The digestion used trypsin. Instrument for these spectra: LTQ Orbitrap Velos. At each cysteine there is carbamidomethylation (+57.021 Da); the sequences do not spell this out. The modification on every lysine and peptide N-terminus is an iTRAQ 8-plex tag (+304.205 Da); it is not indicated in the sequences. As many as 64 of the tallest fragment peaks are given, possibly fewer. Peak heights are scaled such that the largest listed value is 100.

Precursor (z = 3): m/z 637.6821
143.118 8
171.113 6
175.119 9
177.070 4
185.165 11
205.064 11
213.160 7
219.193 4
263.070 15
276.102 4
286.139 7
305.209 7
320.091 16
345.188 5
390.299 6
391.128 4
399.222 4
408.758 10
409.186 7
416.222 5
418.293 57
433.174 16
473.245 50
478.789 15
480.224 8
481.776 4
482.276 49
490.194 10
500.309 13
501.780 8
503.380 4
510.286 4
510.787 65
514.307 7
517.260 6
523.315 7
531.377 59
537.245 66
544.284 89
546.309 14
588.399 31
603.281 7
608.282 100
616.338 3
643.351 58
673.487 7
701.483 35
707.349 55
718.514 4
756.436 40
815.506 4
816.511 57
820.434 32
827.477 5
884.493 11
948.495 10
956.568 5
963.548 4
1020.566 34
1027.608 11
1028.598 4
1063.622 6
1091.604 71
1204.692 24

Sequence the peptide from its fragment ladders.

Precursor record: m/z 637.6821 | charge 3+ | neutral mass 1910.024 Da.

Starting from water plus a proton (19.018), the y series reads from the C-terminus:
y1 175.119: +156.101 = R
y3 409.186: +234.067 = a gap consistent with M(+15.99) + S
y4 480.224: +71.038 = A
y5 537.245: +57.021 = G
y6 608.282: +71.037 = A
y7 707.349: +99.067 = V
y8 820.434: +113.085 = L/I
y? 948.495: +128.061 = a gap consistent with Q, or A + G
From the last y ion to the intact peptide (MH+): 962.54 = a gap (residues unknown)

Beginning at a proton (1.007), read the b ions from the N-terminus:
b1 418.293: +417.286 = L/I with the terminal +304.21
b2 531.377: +113.084 = L/I
b3 588.399: +57.022 = G
b4 701.483: +113.084 = L/I
b5 816.511: +115.028 = D
b6 963.548: +147.037 = M(+15.99)
b7 1020.566: +57.018 = G
b8 1091.604: +71.038 = A
b9 1204.692: +113.088 = L/I

So far the sequence reads LLGLDM[Oxidation]GALVAGA<234.067>R, with masses in place of the unread parts. Mass does not tell L from I, so L stands for either.

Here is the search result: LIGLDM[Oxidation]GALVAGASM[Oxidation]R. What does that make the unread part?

234.067 = SM[Oxidation] (calculated 234.067)
Calculated mass 1910.027 Da; observed 1910.024 Da.

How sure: 0.99
Annotated peaks: {"143.118": "internal IG-CO", "171.113": "internal IG", "175.119": "y1", "177.070": "internal M[Oxidation]G-CO", "185.165": "internal LV-CO", "205.064": "internal M[Oxidation]G", "213.160": "internal LV", "263.070": "internal DM[Oxidation]", "276.102": "internal M[Oxidation]GA", "286.139": "internal GLD", "320.091": "internal DM[Oxidation]G", "345.188": "y3-CH4SO", "390.299": "a1", "391.128": "internal DM[Oxidation]GA", "399.222": "internal IGLD", "409.186": "y3", "416.222": "y4-CH4SO", "418.293": "b1", "433.174": "internal GLDM[Oxidation]", "473.245": "y5-CH4SO", "480.224": "y4", "503.380": "a2", "531.377": "b2", "537.245": "y5", "544.284": "y6-CH4SO", "588.399": "b3", "608.282": "y6", "643.351": "y7-CH4SO", "673.487": "a4", "701.483": "b4", "707.349": "y7", "756.436": "y8-CH4SO", "816.511": "b5", "820.434": "y8", "827.477": "y9-CH4SO", "884.493": "y10-CH4SO", "948.495": "y10", "956.568": "b7-CH4SO", "963.548": "b6", "1020.566": "b7", "1027.608": "b8-CH4SO", "1091.604": "b8", "1204.692": "b9"}